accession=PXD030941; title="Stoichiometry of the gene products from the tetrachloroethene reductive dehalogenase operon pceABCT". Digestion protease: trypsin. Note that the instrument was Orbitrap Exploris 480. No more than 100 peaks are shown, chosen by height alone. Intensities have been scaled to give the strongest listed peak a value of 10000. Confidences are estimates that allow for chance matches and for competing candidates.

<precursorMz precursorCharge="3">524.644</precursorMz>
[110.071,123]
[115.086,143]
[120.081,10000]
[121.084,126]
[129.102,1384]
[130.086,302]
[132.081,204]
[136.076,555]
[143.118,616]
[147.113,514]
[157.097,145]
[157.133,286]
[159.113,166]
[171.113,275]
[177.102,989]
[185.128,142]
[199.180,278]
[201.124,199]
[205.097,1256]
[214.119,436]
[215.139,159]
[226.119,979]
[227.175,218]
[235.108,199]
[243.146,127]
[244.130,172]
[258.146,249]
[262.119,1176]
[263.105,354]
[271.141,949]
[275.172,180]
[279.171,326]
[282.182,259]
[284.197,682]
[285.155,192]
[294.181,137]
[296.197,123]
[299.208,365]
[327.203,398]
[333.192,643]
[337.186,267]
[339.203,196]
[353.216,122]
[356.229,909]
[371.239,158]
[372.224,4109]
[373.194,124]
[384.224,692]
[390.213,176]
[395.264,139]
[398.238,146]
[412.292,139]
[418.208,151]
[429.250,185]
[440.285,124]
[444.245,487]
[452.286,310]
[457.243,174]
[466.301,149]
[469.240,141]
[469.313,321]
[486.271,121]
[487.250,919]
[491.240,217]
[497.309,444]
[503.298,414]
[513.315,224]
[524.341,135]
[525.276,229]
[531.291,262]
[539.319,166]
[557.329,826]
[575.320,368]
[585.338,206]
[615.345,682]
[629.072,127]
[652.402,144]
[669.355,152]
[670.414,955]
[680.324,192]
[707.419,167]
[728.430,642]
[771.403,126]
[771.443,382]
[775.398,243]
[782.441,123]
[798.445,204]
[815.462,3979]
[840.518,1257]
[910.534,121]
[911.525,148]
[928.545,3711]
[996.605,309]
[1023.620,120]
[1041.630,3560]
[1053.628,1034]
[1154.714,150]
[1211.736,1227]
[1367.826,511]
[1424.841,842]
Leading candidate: FGGVGIILSLKDPQK
Estimated confidence: 99%
Modifications: none | Elemental formula: C73H122N18O20 | Calculated mass: 1570.9083 Da | Bonds covered: 14 of 14
Marked peaks:
m/z 120.081: immonium F
m/z 121.084: immonium F iso1
m/z 129.102: y1-H2O+
m/z 130.086: y1-NH3+
m/z 143.118: GI-CO internal
m/z 147.113: y1+
m/z 157.097: GV internal
m/z 171.113: GI internal
m/z 177.102: a2+
m/z 199.180: II-CO internal
m/z 201.124: LS internal
m/z 205.097: b2+
m/z 214.119: GGV internal
m/z 226.119: PQ internal
m/z 227.175: II internal
m/z 244.130: y4++
m/z 258.146: y2-NH3+
m/z 262.119: b3+
m/z 271.141: GGVG internal
m/z 275.172: y2+
m/z 284.197: GII internal
m/z 327.203: GVGI internal
m/z 372.224: y3+
m/z 390.213: a5+
m/z 418.208: b5+
m/z 444.245: SLKD internal
m/z 469.240: y4-H2O+
m/z 487.250: y4+
m/z 503.298: a6+
m/z 531.291: b6+
m/z 615.345: y5+
m/z 728.430: y6+
m/z 815.462: y7+
m/z 910.534: y8-H2O+
m/z 911.525: y8-NH3+
m/z 928.545: y8+
m/z 1023.620: y9-H2O+
m/z 1041.630: y9+
m/z 1154.714: y10+
m/z 1211.736: y11+
m/z 1367.826: y13+
m/z 1424.841: y14+